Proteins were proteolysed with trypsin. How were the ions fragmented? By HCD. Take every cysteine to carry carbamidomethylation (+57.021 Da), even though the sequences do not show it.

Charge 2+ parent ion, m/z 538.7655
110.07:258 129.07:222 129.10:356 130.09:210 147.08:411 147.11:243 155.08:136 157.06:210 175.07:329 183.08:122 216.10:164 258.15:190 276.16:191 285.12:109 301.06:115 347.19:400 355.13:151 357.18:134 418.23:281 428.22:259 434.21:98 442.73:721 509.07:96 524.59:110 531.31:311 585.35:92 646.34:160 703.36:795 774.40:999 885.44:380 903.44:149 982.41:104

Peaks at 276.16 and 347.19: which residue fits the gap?
A residue mass of 71.04, that of alanine (A), matches the observed gap of 71.03.

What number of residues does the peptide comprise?
It has 11 residues.

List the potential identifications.
SSQAGDIAAEK
Reliability: high, 99%

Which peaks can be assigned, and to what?
internal AG = 129.07, y1-18 = 129.10, y1-17 = 130.09, a2 = 147.08, y1 = 147.11, b2-18 = 157.06, b2 = 175.07, internal SQ = 216.10, y2-18 = 258.15, y2 = 276.16, b3-18 = 285.12, y3 = 347.19, internal AGDI = 357.18, y4 = 418.23, y9-18^2 = 442.73, y5 = 531.31, y6 = 646.34, y7 = 703.36, y8 = 774.40, y9-17 = 885.44

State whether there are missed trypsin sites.
None present.